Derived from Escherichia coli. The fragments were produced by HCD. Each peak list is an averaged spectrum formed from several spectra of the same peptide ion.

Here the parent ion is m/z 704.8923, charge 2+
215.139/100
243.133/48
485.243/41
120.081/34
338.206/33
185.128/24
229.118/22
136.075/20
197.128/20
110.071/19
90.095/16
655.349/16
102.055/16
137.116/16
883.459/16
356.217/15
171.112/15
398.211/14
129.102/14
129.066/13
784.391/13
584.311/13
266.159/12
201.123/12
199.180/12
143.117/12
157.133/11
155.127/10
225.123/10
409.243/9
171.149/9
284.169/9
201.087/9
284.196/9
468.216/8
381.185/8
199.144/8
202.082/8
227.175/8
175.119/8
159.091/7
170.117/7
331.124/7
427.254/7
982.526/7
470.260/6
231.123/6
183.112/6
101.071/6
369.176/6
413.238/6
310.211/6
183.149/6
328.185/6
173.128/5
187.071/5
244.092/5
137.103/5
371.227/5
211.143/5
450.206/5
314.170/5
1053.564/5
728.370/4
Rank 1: EILAVVEAVSNEK[Label:13C(6)15N(2)] (near certain, 99%)
Modified residues: a heavy SILAC label on K13
Formula: C55[13C]6H105N13[15N]2O22
Cleavages seen: 11 of 12
Order taken from the database: E1-I2
Annotation:
m/z 102.055: a1
m/z 137.116: y1-H2O
m/z 143.117: AV-CO internal
m/z 155.127: y1
m/z 157.133: LA-CO internal
m/z 171.112: AV internal
m/z 171.149: VV-CO internal
m/z 185.128: LA internal
m/z 199.144: VV internal
m/z 199.180: IL-CO internal
m/z 201.087: EA internal
m/z 201.123: VE-CO internal
m/z 202.082: SN internal
m/z 215.139: a2
m/z 225.123: b2-H2O
m/z 227.175: IL internal
m/z 229.118: VE internal
m/z 243.133: b2
m/z 244.092: NE internal
m/z 266.159: y2-H2O
m/z 284.169: y2
m/z 284.196: LAV internal
m/z 328.185: VVE internal
m/z 331.124: SNE internal
m/z 338.206: b3-H2O
m/z 356.217: b3
m/z 381.185: y3-NH3
m/z 398.211: y3
m/z 409.243: b4-H2O
m/z 427.254: b4
m/z 468.216: y4-NH3
m/z 485.243: y4
m/z 584.311: y5
m/z 655.349: y6
m/z 784.391: y7
m/z 883.459: y8
m/z 982.526: y9
m/z 1053.564: y10